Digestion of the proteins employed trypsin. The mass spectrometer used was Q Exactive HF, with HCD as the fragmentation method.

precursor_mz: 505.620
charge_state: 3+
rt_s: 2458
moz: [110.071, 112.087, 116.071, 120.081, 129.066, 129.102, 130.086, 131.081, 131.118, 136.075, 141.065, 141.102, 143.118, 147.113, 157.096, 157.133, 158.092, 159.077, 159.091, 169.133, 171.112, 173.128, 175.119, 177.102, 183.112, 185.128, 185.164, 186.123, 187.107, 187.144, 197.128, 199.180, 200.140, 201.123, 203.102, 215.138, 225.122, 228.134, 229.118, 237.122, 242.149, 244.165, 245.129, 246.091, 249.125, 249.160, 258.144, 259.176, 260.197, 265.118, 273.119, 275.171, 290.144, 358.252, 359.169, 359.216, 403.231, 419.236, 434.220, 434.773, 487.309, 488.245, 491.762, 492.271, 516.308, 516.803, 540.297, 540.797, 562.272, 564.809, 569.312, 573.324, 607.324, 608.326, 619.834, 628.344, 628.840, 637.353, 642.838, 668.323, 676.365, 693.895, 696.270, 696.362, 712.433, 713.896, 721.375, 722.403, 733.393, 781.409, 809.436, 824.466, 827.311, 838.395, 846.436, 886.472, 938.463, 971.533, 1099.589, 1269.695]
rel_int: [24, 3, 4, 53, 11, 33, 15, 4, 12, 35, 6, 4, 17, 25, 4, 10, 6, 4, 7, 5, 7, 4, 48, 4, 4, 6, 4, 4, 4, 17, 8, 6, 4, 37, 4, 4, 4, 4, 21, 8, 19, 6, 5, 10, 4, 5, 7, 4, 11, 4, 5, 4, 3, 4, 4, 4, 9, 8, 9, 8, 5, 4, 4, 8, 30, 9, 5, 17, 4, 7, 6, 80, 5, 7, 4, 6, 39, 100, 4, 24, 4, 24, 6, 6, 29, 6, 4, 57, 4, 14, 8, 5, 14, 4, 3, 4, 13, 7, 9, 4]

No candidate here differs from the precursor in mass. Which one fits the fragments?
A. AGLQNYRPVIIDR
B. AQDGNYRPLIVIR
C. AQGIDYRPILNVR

It is A, AGLQNYRPVIIDR. The b and y ions that match come to 12 for A, 2 for B and 3 for C.

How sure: 99%
Marked peaks:
175.119 y1
290.144 y2
403.231 y3
516.308 y4
712.433 y6
434.773 y7^2
573.324 y9^2
637.353 y10^2
693.895 y11^2
722.403 y12^2
129.066 b2
242.149 b3
158.092 y1-NH3
273.119 y2-NH3
564.809 y9-NH3^2
628.344 y10-H2O^2
628.840 y10-NH3^2
713.896 y12-NH3^2
491.762 b9-NH3^2
143.118 internal-GL-CO
169.133 internal-PV-CO
171.112 internal-GL
197.128 internal-PV
201.123 internal-ID-CO
229.118 internal-ID
562.272 internal-QNYR
112.087 immonium R-NH3
136.075 immonium Y